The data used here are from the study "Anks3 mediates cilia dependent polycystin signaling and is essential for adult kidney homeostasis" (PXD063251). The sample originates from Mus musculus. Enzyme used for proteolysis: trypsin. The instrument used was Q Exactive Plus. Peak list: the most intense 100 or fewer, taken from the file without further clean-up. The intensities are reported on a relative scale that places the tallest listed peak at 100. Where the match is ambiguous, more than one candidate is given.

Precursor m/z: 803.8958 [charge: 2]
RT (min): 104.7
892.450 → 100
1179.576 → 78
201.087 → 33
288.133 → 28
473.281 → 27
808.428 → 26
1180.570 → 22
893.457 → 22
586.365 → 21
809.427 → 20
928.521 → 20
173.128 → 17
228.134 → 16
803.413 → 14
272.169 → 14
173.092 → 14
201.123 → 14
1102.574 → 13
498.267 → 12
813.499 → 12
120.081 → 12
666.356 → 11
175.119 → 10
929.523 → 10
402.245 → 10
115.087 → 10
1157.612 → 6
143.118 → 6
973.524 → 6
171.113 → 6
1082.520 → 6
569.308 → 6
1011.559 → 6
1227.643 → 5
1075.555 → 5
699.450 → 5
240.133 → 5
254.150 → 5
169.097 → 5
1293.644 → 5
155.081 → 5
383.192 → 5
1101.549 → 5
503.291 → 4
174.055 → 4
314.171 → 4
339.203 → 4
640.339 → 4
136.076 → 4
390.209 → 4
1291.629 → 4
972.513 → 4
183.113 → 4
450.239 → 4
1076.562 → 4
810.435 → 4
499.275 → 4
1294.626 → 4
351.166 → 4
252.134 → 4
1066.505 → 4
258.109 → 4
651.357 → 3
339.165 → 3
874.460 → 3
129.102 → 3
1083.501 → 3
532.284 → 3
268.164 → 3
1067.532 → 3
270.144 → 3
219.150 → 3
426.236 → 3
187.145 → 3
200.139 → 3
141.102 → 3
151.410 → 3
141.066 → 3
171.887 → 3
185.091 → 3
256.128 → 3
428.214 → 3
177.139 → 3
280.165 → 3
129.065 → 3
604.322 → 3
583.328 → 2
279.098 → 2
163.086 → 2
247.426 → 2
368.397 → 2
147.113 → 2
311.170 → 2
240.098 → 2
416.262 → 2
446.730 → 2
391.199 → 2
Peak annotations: imm. Y at 136.076, a2+ at 173.092, y1+ at 175.119, b2+ at 201.087, b3+ at 314.171, y3+ at 390.209, int YIN at 391.199, b4+ at 428.214, y7++ at 446.730, y4+ at 503.291, y5+ at 666.356, y7+ at 892.450, y7+ M+1 at 893.457, y8+ at 1082.520, y9+ at 1179.576, y9+ M+1 at 1180.570
What it could be:
1) AELNPW(+3.99)PEYINTR (confidence 90%)
Modifications: oxidation to kynurenine on W6 | Chemical formula: C72H107N19O23 | Calculated mass: 1605.7787 Da | Precursor mass error: -1.0 ppm | Matched intensity: 38% | Backbone bonds with an ion: 9 of 12 | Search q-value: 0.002 | Protein match: Threonine--tRNA ligase 1, cytoplasmic (Tars1, Q9D0R2) | Protein positions: 44-56 | Measured neutral mass: 1605.777 Da